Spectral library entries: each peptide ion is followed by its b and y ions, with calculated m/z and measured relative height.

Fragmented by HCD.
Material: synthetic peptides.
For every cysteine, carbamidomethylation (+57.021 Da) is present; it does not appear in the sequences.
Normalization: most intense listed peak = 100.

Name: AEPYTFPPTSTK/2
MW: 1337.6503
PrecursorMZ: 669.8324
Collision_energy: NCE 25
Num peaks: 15
147.113 1 y1
201.087 5 b2
298.140 1 b3
335.193 1 y3
461.203 1 b4
521.266 1 y9^2
533.293 1 y5
562.251 2 b5
569.793 100 y10^2
630.346 22 y6
709.319 2 b6
777.414 10 y7
878.462 19 y8
1041.525 5 y9
1138.578 12 y10

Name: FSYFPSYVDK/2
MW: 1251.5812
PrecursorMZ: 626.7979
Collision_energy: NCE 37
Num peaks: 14
147.113 11 y1
235.108 25 b2
262.140 30 y2
354.682 8 y6^2
361.208 26 y3
398.171 5 b3
428.216 1 y7^2
524.271 21 y4
545.239 1 b4
611.304 18 y5
708.356 100 y6
855.425 23 y7
1018.488 6 y8
1105.520 6 y9

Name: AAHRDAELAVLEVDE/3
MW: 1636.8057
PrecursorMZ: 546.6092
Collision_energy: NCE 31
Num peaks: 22
143.081 1 b2
148.060 37 y1
263.087 45 y2
280.140 1 b3
362.156 3 y3
376.178 4 b7^2
432.720 23 b8^2
436.242 1 b4
468.238 100 b9^2
491.198 1 y4
517.773 84 b10^2
574.315 25 b11^2
622.306 1 b6
638.836 22 b12^2
688.370 2 b13^2
745.884 1 b14^2
751.348 5 b7
864.432 5 b8
935.469 22 b9
1034.538 21 b10
1147.622 3 b11
1276.664 3 b12

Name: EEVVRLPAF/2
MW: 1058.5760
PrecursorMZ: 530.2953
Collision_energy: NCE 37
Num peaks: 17
166.086 74 y1
237.123 7 y2
259.092 40 b2
307.169 1 b5^2
334.176 35 y3
358.161 5 b3
401.253 1 y7^2
447.260 7 y4
457.229 1 b4
603.361 61 y5
613.330 25 b5
702.430 96 y6
726.414 14 b6
801.498 100 y7
823.467 1 b7
894.504 13 b8
930.541 8 y8

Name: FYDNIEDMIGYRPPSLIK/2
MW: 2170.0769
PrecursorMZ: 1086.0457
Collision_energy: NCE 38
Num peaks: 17
147.113 21 y1
260.197 10 y2
311.139 40 b2
426.166 42 b3
540.209 23 b4
557.366 8 y5
653.293 16 b5
654.419 67 y6
810.520 18 y7
897.362 3 b7
973.583 14 y8
1030.604 100 y9
1143.688 37 y10
1274.729 38 y11
1389.756 34 y12
1518.798 38 y13
1631.883 4 y14

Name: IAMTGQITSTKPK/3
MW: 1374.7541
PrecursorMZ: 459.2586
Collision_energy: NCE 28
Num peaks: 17
147.113 36 y1
185.128 42 b2
244.166 24 y2
331.198 10 y6^2
473.308 7 y4
474.238 6 b5
480.280 25 y9^2
530.803 51 y10^2
560.340 36 y5
596.324 92 y11^2
602.297 19 b6
631.842 100 y12^2
661.388 54 y6
774.472 21 y7
902.531 4 y8
959.552 10 y9
1060.600 7 y10

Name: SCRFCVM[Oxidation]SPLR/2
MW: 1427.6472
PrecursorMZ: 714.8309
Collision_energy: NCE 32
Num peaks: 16
175.119 100 y1
248.070 28 b2
385.256 34 y3
404.171 27 b3
522.707 4 b8^2
551.240 6 b4
591.300 5 y9^2
619.323 15 y5
711.270 9 b5
718.392 9 y6
810.339 17 b6
878.422 14 y7
957.374 7 b7
1025.491 24 y8
1044.406 19 b8
1254.543 8 b10

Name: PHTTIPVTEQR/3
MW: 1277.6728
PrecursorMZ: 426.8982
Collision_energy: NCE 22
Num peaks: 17
175.119 2 y1
235.119 6 b2
267.138 10 y4^2
275.653 3 b5^2
303.178 7 y2
324.179 42 b6^2
336.167 2 b3
365.198 100 y6^2
373.713 4 b7^2
424.237 2 b8^2
432.220 11 y3
437.214 18 b4
533.268 81 y4
550.298 49 b5
632.336 14 y5
729.389 24 y6
746.420 5 b7

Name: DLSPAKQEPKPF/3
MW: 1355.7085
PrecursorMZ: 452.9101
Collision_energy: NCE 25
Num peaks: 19
166.086 3 y1
229.118 27 b2
244.647 1 y4^2
263.139 32 y2
316.150 9 b3
391.234 1 y3
435.222 1 b8^2
437.245 3 y7^2
472.764 4 y8^2
488.287 10 y4
521.290 66 y9^2
564.806 100 y10^2
612.335 1 b6
617.329 3 y5
621.348 2 y11^2
740.394 1 b7
745.388 3 y6
873.483 2 y7
944.520 2 y8

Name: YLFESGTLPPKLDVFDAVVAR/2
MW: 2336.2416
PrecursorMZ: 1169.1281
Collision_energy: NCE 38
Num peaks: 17
175.119 27 y1
246.156 5 y2
277.155 54 b2
345.224 12 y3
424.223 17 b3
515.330 99 y5
630.357 9 y6
665.380 11 y12^2
713.906 29 y13^2
777.425 11 y7
876.494 51 y8
991.521 23 y9
1104.605 20 y10
1232.700 11 y11
1329.753 30 y12
1426.805 100 y13
1539.889 12 y14

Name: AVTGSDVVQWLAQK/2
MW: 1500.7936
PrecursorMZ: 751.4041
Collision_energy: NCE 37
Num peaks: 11
147.113 74 y1
171.113 100 b2
275.171 30 y2
346.208 50 y3
459.293 23 y4
645.372 46 y5
773.430 48 y6
872.499 67 y7
1173.626 31 y10
1230.648 27 y11
1331.695 29 y12

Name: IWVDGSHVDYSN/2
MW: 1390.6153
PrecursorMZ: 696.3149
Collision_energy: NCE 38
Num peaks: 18
133.061 61 y1
220.093 40 y2
300.171 100 b2
383.156 3 y3
399.239 2 b3
498.183 1 y4
597.251 2 y5
658.320 1 b6
734.310 12 y6
795.378 5 b7
821.342 2 y7
878.364 9 y8
894.447 3 b8
993.391 14 y9
1009.474 7 b9
1092.459 16 y10
1172.537 1 b10
1278.539 3 y11

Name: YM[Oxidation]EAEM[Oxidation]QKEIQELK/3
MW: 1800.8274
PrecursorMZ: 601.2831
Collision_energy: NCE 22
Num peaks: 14
147.113 4 y1
260.197 10 y2
311.106 21 b2
440.149 6 b3
581.810 4 y9^2
586.734 1 b9^2
646.332 6 y10^2
681.850 19 y11^2
707.305 1 b11^2
746.372 100 y12^2
759.425 4 y6
771.826 11 b12^2
819.889 23 y13^2
828.368 2 b13^2

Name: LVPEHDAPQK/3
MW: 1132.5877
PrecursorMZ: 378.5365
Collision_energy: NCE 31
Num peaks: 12
147.113 40 y1
213.160 34 b2
275.171 8 y2
348.177 72 y6^2
372.224 53 y3
412.698 12 y7^2
443.261 34 y4
461.225 100 y8^2
510.759 4 y9^2
558.288 28 y5
695.347 51 y6
824.390 19 y7